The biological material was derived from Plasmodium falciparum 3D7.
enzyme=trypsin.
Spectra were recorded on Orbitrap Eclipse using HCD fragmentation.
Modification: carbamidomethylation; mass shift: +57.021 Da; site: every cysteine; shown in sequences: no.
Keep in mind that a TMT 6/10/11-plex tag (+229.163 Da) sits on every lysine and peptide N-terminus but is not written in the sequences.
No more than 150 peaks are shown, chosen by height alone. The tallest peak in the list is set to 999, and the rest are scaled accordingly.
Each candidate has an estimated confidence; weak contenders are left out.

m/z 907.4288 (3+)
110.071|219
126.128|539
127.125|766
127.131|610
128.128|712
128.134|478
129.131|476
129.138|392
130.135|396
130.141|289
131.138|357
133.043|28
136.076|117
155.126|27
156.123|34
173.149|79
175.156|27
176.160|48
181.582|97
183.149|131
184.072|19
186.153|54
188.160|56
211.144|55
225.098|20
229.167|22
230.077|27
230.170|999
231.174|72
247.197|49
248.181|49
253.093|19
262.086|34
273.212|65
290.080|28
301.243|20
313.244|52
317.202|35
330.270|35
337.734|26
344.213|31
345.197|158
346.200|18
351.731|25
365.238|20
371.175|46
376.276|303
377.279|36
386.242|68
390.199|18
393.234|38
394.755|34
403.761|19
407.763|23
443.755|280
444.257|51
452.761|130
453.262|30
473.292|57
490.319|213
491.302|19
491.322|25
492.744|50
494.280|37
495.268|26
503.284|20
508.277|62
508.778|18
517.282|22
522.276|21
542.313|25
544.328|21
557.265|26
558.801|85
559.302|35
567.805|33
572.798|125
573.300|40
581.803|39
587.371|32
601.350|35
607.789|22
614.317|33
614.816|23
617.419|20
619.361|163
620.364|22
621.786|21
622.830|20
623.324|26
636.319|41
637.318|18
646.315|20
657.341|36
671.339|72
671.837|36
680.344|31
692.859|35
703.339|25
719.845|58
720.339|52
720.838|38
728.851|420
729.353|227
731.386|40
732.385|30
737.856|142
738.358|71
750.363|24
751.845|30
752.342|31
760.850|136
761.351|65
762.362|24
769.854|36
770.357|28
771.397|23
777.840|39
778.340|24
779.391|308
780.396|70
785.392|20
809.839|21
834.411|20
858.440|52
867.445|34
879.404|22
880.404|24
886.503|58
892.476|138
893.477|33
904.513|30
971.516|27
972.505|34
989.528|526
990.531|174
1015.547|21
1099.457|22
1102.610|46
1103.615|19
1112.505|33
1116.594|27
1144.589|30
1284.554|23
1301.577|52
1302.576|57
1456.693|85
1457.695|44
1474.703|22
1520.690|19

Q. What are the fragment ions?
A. 376.276 (y1 +K); 490.319 (y2 +N); 619.361 (y3 +E); 779.391 (y4 +C); 390.199 (y4++); 892.476 (y5 +L); 989.528 (y6 +P); 495.268 (y6++); 1102.610 (y7 +I); 345.197 (b1 +D); 351.731 (b2++ +K); 492.744 (b4++ +S(ph)D); 557.265 (b5++ +E); 621.786 (b6++ +E); 809.839 (b9++ +M(ox)ND); 473.292 (y2-NH3); 601.350 (y3-H2O); 971.516 (y6-H2O); 972.505 (y6-NH3); 657.341 (y9-H2O++); 386.242 (b3-H3PO4++); 886.503 (b4-H3PO4); 443.755 (b4-H3PO4++); 1015.547 (b5-H3PO4); 508.277 (b5-H3PO4++); 1144.589 (b6-H3PO4); 572.798 (b6-H3PO4++); 646.315 (b7-H3PO4++); 703.339 (b8-H3PO4++); 1520.690 (b9-H3PO4); 760.850 (b9-H3PO4++); 317.202 (a1); 371.175 (internal PLC); 133.043 (imm C(cam)); 230.170 (cleaved tag); 126.128 (reporter ion); 127.125 (reporter ion); 127.131 (reporter ion); 128.128 (reporter ion); 128.134 (reporter ion); 129.131 (reporter ion); 129.138 (reporter ion); 130.135 (reporter ion); 130.141 (reporter ion); 131.138 (reporter ion); 231.174 (cleaved tag iso1); 346.200 (b1 iso1); 377.279 (y1 iso1); 444.257 (b4-H3PO4++ iso1); 491.322 (y2 iso1); 508.778 (b5-H3PO4++ iso1); 573.300 (b6-H3PO4++ iso1); 620.364 (y3 iso1); 761.351 (b9-H3PO4++ iso1); 780.396 (y4 iso1); 893.477 (y5 iso1); 990.531 (y6 iso1); 1103.615 (y7 iso1)

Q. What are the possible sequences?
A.
* DKS(ph)DEEM(ox)NDIPLCENK - 0.99

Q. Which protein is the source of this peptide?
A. Protein kinase domain-containing protein (PF3D7_1112100, Q8IIP2), residues 207 to 222.